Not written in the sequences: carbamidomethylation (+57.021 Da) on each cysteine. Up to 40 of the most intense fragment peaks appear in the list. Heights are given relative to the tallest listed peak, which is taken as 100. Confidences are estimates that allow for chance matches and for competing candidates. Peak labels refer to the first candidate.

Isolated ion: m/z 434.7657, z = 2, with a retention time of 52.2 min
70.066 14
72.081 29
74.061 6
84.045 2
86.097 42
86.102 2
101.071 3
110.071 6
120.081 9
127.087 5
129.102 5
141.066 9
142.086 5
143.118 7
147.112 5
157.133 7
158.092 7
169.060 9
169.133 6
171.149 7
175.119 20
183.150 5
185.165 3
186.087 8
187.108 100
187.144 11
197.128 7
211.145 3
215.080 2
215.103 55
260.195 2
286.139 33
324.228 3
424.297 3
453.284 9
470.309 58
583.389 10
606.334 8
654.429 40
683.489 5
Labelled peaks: 175.119: y1 +R, 470.309: y4 +PVV, 583.389: y5 +L, 654.429: y6 +A, 215.103: b2 +DV, 286.139: b3 +A, 158.092: y1-NH3, 453.284: y4-NH3, 187.108: a2, 169.133: internal PV-CO, 183.150: internal LP-CO, 197.128: internal PV, 211.145: internal LP, 70.066: immonium P, 72.081: immonium V, 86.097: immonium L/I
Peptide candidates:
#1 DVALPVVR [high]
Modifications: none
Theoretical neutral mass: 867.5178 Da
Matched intensity: 77%
Cleavages seen: 4 of 7
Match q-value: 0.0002
Protein match: Phosphoribosylamine--glycine ligase (purD, A0AAJ5VC76)
Protein positions: 247-254
Neutral mass: 867.517 Da
Residues the ladder does not order: D1-V2, P5-V7

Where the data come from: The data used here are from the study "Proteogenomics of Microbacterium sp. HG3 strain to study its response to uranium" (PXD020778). Organism of origin: Microbacterium sp. The sample: strain: HG3. The digestion used trypsin. Instrument for these spectra: Q Exactive HF.